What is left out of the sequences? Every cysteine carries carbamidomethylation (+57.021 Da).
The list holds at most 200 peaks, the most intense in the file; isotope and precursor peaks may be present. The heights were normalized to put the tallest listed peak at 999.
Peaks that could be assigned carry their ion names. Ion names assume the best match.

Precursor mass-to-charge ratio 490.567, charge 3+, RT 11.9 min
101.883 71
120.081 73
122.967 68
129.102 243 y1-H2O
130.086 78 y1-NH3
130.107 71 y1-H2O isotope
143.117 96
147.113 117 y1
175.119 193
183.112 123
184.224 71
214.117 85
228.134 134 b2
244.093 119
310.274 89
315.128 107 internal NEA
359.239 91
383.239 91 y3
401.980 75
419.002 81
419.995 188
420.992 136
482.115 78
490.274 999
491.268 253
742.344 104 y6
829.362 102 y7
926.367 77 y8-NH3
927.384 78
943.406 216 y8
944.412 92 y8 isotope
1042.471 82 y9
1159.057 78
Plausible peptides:
1) LNEAVNSDEDHVK: 99%
Chemical formula: C60H96N18O25
Bonds covered: 7 of 12
Protein match: Alpha-mannosidase (ASPBRDRAFT_115517, A0A1L9UVH3)
Position in protein: 51-63

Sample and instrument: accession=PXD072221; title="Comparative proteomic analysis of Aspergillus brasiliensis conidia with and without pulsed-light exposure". The sample was obtained from Aspergillus brasiliensis CBS 101740. The sample: strain: CBS 101740; material: conidia; treatment: pulsed light; dose: 1.24 J/cm2. Digestion protease: trypsin. Which instrument? Q Exactive HF.